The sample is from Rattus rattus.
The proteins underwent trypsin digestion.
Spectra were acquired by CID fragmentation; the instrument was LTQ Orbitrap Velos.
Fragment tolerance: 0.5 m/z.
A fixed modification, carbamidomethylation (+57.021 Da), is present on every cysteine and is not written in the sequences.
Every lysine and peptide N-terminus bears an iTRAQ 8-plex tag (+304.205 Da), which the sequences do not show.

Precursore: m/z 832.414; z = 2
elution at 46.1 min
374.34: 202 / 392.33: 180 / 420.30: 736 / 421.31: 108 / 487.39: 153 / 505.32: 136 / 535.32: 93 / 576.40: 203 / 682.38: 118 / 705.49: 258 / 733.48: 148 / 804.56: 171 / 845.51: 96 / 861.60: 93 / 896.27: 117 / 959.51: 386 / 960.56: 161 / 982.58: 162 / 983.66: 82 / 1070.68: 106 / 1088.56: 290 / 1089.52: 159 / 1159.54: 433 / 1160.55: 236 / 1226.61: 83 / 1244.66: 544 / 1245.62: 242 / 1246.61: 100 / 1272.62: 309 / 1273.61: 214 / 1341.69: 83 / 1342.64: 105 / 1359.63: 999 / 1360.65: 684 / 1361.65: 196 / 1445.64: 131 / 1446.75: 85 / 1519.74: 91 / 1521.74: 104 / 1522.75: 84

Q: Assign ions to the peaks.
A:
ion	m/z
y4	420.30
y5 +D	535.32
y6 +F	682.38
y7 +Y	845.51
y8 +N	959.51
y9 +E	1088.56
y10 +A	1159.54
y11 +L	1272.62
b1 +S	392.33
b2 +L	505.32
b3 +A	576.40
b4 +E	705.49
b6 +NY	982.58
b8 +FD	1244.66
b2-H2O	487.39
b8-H2O	1226.61
y4 M+1	421.31
y8 M+1	960.56
b6 M+1	983.66
y9 M+1	1089.52
y10 M+1	1160.55
b8 M+1	1245.62
y11 M+1	1273.61

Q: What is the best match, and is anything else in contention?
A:
* SLAENYFDSTGR (confidence 99%)